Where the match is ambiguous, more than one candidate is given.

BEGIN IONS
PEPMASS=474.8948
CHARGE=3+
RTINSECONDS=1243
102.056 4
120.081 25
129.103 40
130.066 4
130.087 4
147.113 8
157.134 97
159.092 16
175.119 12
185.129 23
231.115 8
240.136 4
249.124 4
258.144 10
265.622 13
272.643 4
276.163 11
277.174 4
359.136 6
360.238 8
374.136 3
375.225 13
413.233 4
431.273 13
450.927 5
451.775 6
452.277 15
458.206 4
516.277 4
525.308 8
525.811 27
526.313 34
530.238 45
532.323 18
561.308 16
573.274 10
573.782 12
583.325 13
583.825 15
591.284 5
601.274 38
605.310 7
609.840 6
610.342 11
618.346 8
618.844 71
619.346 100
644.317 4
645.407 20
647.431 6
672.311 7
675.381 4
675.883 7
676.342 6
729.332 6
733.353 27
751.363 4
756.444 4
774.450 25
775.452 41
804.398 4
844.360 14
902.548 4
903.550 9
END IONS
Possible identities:
* EFDRAAGDWVEK (confident)
Molecular formula: C63H91N17O21
Theoretical neutral mass: 1421.6575 Da
Share of listed intensity explained: 33%
Backbone bonds with an ion: 8 of 11
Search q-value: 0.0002
Source protein: phosphoenolpyruvate--glycerone phosphotransferase (DVU_0979, Q72DF0)
Taxon: Nitratidesulfovibrio vulgaris
Assignments:
mz,ion
102.056,a1
120.081,imm(F)
129.103,y1-18
130.066,y2-17^2+
130.087,y1-17
147.113,y1
159.092,imm(W)
249.124,a2
258.144,y2-18
265.622,b4-18^2+
272.643,y4-17^2+
359.136,int GDW
374.136,b3-18
375.225,y3
458.206,int GDWV
516.277,y9^2+
530.238,b4-18
561.308,y4
573.782,y10^2+
601.274,b5-18
672.311,b6-18
676.342,y5
729.332,b7-18
733.353,y6
804.398,y7
844.360,b8-18
Apparently also in the isolation window: AIADFKELTAGKR [z=3] - y1 175.119, b2 185.129, y3 360.238, y4 431.273, y5 532.323, y6 645.407, y7 774.450, y8 902.548

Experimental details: Species in the dataset: Nitratidesulfovibrio vulgaris str. Hildenborough and Methanococcus maripaludis S2. The sample: material: whole cells; medium: CCMA medium, anaerobic, 37 °C; time: stationary phase. Proteins were subjected to digestion with trypsin. Instrument used: Orbitrap Exploris 480. Fragmentation used: HCD.